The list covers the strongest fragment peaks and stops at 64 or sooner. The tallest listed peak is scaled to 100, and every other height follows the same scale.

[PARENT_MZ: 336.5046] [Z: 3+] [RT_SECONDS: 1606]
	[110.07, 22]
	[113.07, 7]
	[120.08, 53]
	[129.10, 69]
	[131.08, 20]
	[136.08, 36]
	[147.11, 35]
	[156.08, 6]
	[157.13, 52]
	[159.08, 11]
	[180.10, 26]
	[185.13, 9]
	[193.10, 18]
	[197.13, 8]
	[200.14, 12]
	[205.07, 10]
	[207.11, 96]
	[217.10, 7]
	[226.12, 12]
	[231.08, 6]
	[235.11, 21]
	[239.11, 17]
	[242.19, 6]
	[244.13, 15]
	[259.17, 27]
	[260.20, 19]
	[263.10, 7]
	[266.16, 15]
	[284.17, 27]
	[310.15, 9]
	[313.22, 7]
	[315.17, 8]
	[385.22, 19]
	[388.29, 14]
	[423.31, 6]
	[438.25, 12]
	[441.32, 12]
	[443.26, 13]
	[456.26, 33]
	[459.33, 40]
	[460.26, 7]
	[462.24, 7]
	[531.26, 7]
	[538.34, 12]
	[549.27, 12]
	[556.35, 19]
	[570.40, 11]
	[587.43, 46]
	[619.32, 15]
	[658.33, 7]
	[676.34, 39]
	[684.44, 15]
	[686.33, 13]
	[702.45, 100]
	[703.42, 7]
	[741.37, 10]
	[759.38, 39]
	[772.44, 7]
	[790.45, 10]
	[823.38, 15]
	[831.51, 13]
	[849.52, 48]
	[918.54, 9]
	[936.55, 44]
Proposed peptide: ALM(+15.99)GYATHK, probability 0.99
Modified residues: oxidation on M3
Elemental formula: C44H70N12O13S
Share of listed intensity explained: 34%
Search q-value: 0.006
Neutral mass: 1006.492 Da
Order not fixed by the main ion series: A1-L2
Peak assignments: 129.10 y1-H2O; 157.13 a2; 759.38 y7-CH4SO; 676.34 y6; 136.08 immonium Y; 147.11 y1; 456.26 y4; 284.17 y2; 110.07 immonium H; 385.22 y3; 823.38 y7; 266.16 y2-H2O; 619.32 y5; 226.12 y6^3; 438.25 y4-H2O; 185.13 b2; 310.15 ATH internal; 658.33 y6-H2O

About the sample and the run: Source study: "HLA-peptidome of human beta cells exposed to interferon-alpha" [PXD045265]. The sample originates from Homo sapiens. Recorded for this sample: strain: ECN90 beta-cell line; material: pancreatic beta cells; treatment: interferon-alpha; fraction: even HPLC fractions pool. Enzyme: none (no digestion step). The data come from Q Exactive HF.